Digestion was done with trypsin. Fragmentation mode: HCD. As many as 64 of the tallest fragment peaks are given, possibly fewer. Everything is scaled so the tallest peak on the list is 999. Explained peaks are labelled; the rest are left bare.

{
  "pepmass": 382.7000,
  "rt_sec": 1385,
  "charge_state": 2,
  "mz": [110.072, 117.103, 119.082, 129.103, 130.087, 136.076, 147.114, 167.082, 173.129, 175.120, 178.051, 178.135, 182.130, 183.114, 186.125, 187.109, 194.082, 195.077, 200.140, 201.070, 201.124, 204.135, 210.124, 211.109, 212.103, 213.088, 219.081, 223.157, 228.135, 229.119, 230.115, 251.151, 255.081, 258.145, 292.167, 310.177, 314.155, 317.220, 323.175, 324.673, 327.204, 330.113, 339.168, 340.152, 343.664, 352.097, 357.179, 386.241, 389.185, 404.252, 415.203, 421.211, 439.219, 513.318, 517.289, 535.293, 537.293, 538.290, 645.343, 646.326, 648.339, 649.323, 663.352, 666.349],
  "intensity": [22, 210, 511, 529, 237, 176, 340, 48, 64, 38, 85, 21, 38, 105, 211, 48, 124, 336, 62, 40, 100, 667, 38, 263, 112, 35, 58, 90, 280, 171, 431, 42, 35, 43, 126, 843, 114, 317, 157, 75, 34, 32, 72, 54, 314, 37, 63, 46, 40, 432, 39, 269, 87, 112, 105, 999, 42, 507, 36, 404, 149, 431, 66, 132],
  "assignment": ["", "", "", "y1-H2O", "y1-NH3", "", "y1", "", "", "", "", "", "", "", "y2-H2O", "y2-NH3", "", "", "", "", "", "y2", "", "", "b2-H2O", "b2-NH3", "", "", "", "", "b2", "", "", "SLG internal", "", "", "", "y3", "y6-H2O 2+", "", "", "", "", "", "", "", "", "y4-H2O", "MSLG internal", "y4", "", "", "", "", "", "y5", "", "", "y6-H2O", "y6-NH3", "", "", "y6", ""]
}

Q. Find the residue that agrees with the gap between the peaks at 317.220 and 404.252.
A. The interval measures 87.032 and matches serine (S), residue mass 87.032.

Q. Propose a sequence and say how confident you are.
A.
1. TQMSLGK (confidence 0.90)

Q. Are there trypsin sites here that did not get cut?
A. Zero.

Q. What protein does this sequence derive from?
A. Mitogen-activated protein kinase kinase kinase 13 (MAP3K13, O43283), residues 918 to 924.

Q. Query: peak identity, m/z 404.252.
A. The peak at m/z 404.252 is y4: the last 4 residues (SLGK), charge 1+.

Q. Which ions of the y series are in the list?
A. y1, y2, y3, y4, y5 and y6.